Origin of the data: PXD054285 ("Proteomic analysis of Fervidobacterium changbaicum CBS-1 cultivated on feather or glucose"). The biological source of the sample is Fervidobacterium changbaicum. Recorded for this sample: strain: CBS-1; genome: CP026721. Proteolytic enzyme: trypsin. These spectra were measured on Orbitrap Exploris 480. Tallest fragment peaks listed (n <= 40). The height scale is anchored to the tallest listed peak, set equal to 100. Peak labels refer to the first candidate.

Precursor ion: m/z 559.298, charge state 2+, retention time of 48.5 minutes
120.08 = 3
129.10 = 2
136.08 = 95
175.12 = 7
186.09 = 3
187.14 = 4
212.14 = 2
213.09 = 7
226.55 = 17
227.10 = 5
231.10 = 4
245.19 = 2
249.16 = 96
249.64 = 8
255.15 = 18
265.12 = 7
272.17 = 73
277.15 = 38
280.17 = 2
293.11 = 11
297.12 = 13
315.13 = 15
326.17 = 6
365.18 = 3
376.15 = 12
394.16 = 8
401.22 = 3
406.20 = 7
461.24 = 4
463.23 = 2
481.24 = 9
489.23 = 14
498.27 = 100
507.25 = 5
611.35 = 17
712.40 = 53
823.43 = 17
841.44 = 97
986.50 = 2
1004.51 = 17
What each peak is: 175.12: y(1) +R | 272.17: y(2) +P | 401.22: y(3) +E | 498.27: y(4) +P | 249.64: y(4)++ | 611.35: y(5) +I | 712.40: y(6) +T | 841.44: y(7) +E | 1004.51: y(8) +Y | 277.15: b(2) +LY | 406.20: b(3) +E | 507.25: b(4) +T | 255.15: y(2)-NH3 | 481.24: y(4)-NH3 | 823.43: y(7)-H2O | 986.50: y(8)-H2O | 489.23: b(4)-H2O | 249.16: a(2) | 213.09: int. ET-H2O | 227.10: int. PE | 231.10: int. ET | 265.12: int. YE-CO | 293.11: int. YE | 376.15: int. YET-H2O | 394.16: int. YET | 136.08: immonium Y
Rank 1: LYETIPEPR
ID confidence: almost certain, 99%
Elemental formula: C51H80N12O16; Calculated mass: 1116.5815 Da; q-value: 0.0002; Organism: Fervidobacterium changbaicum